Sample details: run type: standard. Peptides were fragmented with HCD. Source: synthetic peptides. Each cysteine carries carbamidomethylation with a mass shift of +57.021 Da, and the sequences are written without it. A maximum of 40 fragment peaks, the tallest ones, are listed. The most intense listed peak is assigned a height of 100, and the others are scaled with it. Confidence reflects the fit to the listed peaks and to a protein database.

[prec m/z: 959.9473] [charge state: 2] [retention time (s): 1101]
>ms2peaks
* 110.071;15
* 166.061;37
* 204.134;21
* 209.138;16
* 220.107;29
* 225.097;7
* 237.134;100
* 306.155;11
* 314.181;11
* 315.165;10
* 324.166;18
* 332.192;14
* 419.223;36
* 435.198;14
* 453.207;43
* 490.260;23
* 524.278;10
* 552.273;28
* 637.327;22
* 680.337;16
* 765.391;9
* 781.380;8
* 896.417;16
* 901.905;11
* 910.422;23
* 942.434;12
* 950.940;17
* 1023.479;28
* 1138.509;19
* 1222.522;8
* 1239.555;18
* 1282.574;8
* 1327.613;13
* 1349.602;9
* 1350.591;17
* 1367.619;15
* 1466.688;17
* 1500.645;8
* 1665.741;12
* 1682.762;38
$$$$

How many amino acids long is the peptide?
Peptide length = 18 residues.

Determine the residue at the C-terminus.
Lysine [K].

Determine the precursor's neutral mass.
With 1.00728 as the proton mass, (m/z − 1.00728) × 2 = 1917.880 Da.

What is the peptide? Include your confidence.
VHSEVQTDGNSQFASQGK
Est. probability: 99%

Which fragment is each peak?
110.071,imm. H
204.134,y2
209.138,a2
225.097,internal HS
237.134,b2
306.155,b3-H2O
314.181,y3-H2O
315.165,y3-NH3
324.166,b3
332.192,y3
419.223,y4
435.198,b4-H2O
453.207,b4
490.260,y5
524.278,a5
552.273,b5
637.327,y6
680.337,b6
765.391,y7
781.380,b7
896.417,b8
901.905,y17-NH3^2+
910.422,y17^2+
950.940,parent-H2O^2+
1023.479,y10
1138.509,y11
1222.522,y12-NH3
1239.555,y12
1282.574,b12
1349.602,y13-H2O
1350.591,y13-NH3
1367.619,y13
1466.688,y14
1665.741,y16-NH3
1682.762,y16